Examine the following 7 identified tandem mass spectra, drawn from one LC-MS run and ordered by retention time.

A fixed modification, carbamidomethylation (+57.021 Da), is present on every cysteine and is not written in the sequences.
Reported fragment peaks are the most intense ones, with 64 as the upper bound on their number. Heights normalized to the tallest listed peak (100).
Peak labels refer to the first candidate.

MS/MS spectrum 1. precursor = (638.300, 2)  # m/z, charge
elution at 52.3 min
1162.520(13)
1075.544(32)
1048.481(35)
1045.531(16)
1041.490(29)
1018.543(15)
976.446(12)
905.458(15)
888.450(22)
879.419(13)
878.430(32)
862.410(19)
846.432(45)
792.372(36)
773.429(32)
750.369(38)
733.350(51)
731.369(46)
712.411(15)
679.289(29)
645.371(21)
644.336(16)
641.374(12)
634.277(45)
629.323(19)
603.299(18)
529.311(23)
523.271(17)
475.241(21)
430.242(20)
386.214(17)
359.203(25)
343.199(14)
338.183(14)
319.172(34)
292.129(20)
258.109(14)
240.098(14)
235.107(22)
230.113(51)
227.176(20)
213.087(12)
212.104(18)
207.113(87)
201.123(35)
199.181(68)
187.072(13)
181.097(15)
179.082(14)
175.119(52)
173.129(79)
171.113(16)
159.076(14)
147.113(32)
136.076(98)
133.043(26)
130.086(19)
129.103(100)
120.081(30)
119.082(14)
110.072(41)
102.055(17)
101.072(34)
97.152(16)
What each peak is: y1 +R at 175.119; y3 +PS at 359.203; y4 +A at 430.242; y5 +V at 529.311; y6 +D at 644.336; y7 +S at 731.369; y8 +M at 862.410; y9 +N at 976.446; y11 +GE at 1162.520; b2 +IG at 171.113; immonium E at 102.055
Best hit: IGENMSDVAPSR
Certainty: good
PTMs: none
Formula: C51H86N16O20S
Probable co-eluting peptide: SFYQFQHYR (2+, m/z 638.30): b2 at 235.107; y2 at 338.183; y3 at 475.241; y4 at 603.299; y5 at 750.369; y6 at 878.430; y7 at 1041.490

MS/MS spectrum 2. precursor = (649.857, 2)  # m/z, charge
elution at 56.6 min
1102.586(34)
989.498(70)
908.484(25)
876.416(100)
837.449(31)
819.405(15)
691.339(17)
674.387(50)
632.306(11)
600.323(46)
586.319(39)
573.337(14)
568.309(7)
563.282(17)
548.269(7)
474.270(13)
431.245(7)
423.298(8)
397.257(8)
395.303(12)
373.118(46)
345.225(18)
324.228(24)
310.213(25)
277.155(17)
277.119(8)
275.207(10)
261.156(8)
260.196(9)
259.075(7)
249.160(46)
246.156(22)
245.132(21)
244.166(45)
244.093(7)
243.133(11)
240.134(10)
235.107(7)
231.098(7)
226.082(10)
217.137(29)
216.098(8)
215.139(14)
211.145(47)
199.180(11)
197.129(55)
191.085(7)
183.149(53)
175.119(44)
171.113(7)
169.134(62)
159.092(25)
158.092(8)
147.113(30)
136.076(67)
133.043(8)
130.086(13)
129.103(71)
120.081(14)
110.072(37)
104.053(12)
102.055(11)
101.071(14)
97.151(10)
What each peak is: y1 +R at 175.119; y2 +A at 246.156; y5 +TSE at 563.282; y6 +Q at 691.339; y8 +GQ at 876.416; y9 +L at 989.498; y10 +L at 1102.586; y11++ +P at 600.323; b2 +VP at 197.129; b3 +L at 310.213; b4 +L at 423.298; y1-NH3 at 158.092; a2 at 169.134; a4 at 395.303; PLL internal at 324.228; immonium Q at 101.071; immonium E at 102.055
Best hit: VPLLGQQTSEAR
Certainty: firm
PTMs: none
Formula: C55H95N17O19

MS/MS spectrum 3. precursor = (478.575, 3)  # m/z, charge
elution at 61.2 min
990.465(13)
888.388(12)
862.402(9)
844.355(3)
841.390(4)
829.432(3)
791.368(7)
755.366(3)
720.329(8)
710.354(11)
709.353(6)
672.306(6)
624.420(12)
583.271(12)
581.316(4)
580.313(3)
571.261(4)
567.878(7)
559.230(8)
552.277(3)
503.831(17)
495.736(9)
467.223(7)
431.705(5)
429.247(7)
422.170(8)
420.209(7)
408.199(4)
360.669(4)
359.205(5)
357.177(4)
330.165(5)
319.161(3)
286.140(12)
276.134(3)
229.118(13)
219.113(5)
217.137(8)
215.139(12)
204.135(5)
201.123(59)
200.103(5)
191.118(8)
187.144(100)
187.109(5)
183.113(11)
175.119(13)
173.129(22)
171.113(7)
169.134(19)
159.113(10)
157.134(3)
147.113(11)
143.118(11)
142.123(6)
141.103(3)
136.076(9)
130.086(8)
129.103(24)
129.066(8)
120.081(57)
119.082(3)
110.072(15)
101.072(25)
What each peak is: y1 +K at 147.113; y3 +GD at 319.161; y4 +T at 420.209; y5 +Y at 583.271; y6 +H at 720.329; y6++ at 360.669; y7 +A at 791.368; y8 +A at 862.402; y8++ at 431.705; y9++ +A at 467.223; y10 +G at 990.465; y10++ at 495.736; y11++ +L at 552.277; b2 +TI at 215.139; b3 +D at 330.165; y1-H2O at 129.103; y1-NH3 at 130.086; a2 at 187.144; GAA internal at 200.103; DLG internal at 286.140; DLGA internal at 357.177; immonium H at 110.072; immonium Y at 136.076
Best hit: TIDLGAAAHYTGDK via the M+1 peak
Certainty: good
PTMs: none
Formula: C62H97N17O22

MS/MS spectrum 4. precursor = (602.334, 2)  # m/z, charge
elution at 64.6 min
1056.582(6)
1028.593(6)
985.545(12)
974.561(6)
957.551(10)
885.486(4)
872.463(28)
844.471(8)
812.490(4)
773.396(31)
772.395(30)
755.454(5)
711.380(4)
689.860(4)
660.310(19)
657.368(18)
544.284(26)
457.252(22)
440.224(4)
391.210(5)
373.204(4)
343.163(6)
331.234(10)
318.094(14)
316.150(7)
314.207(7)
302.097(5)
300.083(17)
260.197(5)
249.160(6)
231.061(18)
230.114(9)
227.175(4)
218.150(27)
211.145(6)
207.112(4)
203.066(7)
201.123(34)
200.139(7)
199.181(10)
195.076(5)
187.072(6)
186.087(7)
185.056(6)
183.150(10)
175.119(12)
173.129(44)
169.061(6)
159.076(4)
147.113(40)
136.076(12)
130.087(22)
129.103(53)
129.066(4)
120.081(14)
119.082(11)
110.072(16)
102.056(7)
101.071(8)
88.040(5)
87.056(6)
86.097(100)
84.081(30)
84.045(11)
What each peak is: y1 +K at 147.113; y2 +L at 260.197; y9 at 974.561; b2 +TQ at 230.114; y1-H2O at 129.103; y1-NH3 at 130.087; immonium E-H2O at 84.045; immonium K-NH3 at 84.081; immonium L/I at 86.097; immonium N at 87.056; immonium Q at 101.071; immonium E at 102.056
Best hit: TQSLELANSLK
Certainty: good
PTMs: none
Formula: C51H90N14O19
Probable co-eluting peptide: SFRPGDIVLAK (2+, m/z 601.85): y2 at 218.150; y3 at 331.234; b3 at 391.210; b6 at 660.310; b7 at 773.396; y8 at 812.490; b8 at 872.463; b9 at 985.545; b10 at 1056.582

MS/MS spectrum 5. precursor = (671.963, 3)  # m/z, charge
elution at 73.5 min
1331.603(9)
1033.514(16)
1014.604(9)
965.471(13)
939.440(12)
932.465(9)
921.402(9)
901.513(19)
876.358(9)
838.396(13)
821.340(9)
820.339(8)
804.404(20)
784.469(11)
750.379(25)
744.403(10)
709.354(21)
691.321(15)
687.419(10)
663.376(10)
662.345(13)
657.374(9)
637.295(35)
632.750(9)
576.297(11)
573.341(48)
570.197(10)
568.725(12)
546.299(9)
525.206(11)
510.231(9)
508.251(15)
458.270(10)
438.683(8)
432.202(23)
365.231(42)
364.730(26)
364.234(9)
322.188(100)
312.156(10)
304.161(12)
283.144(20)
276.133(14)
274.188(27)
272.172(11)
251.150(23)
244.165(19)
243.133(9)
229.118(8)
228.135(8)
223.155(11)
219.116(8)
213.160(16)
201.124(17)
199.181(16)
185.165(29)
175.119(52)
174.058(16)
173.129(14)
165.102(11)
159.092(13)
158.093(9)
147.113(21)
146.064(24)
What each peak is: y1 +R at 175.119; y2 +F at 322.188; y4 +AD at 508.251; y5 +E at 637.295; y6 +I at 750.379; y8 +SQ at 965.471; y11 +HND at 1331.603; b1 +[+42.0106]-M at 174.058; b5 at 570.197; b7 +LH at 820.339; b9++ +ND at 525.206; b10++ +S at 568.725; b11++ +Q at 632.750; y1-NH3 at 158.093; a1 at 146.064
Best hit: [+42.0106]-MSGDHLHNDSQIEADFR
Certainty: firm
PTMs: acetylation on the N-terminus
Formula: C83H124N26O31S

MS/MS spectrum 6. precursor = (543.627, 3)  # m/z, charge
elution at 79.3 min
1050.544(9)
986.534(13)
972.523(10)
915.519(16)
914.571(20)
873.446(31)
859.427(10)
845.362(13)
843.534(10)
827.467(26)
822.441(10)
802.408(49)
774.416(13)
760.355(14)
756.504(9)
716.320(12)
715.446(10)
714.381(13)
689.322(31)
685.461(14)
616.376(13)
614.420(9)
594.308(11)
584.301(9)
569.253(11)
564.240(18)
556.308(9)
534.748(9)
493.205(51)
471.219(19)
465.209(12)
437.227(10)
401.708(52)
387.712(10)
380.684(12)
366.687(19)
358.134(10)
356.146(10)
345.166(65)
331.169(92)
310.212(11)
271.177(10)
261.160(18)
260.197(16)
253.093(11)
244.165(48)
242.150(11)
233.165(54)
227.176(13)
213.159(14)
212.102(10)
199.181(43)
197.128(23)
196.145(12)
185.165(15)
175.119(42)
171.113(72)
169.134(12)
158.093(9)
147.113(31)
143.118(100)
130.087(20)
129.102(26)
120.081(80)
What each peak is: y1 +K at 147.113; y2 +L at 260.197; y7 at 822.441; y9 +DI at 1050.544; y10++ +H at 594.308; b2 +LL at 227.176; y1-H2O at 129.102; y1-NH3 at 130.087; a2 at 199.181; immonium F at 120.081
Best hit: LLSQHDISFQEALK
Certainty: good
PTMs: none
Formula: C73H117N19O23
Probable co-eluting peptide: AVASAAAALVLK (2+, m/z 542.84): b2 at 171.113; b3 at 242.150; y7 at 685.461; y8 at 756.504; y9 at 843.534; y10 at 914.571

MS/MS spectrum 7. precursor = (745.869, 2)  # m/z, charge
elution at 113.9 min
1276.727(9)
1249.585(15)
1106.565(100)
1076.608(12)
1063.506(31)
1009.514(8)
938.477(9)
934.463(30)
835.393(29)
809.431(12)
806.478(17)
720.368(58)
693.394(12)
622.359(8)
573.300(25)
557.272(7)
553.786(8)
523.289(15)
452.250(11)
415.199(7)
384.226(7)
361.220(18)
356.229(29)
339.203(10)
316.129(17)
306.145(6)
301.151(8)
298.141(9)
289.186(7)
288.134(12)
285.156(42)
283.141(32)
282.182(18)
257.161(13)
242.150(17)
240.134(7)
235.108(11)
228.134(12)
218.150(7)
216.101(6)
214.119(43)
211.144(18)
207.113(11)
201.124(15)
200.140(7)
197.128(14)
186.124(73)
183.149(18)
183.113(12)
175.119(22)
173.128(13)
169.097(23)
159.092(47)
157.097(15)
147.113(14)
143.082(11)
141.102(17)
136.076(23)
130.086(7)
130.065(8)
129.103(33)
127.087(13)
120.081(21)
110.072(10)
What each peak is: y1 +R at 175.119; y3 +VS at 361.220; y5 +PD at 573.300; y6 +F at 720.368; y7 +D at 835.393; y8 +V at 934.463; y9 +E at 1063.506; y10 +W at 1249.585; b2 +AA at 143.082; b3 +V at 242.150; b5 +WE at 557.272; VWE internal at 415.199; immonium F at 120.081; immonium W at 159.092
Best hit: AAVWEVDFPDVSR
Certainty: firm
PTMs: none
Formula: C68H99N17O21
Probable co-eluting peptide: NVSLGNVLAVAYAAK (2+, m/z 745.42): y1 at 147.113; b2 at 214.119; y2 at 218.150; y3 at 289.186; b3 at 301.151; y4 at 452.250; y5 at 523.289; y6 at 622.359; y7 at 693.394; y8 at 806.478; y11 at 1076.608; y13 at 1276.727

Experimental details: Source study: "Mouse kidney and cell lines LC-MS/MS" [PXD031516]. Source organism: Mus musculus. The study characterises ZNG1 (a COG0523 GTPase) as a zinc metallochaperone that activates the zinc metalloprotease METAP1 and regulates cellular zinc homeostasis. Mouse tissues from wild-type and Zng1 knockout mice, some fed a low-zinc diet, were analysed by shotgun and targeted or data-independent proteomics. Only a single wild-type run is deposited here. Conditions of this sample: genotype: wild type. The peptides come from proteins digested with trypsin. Fragmentation: HCD.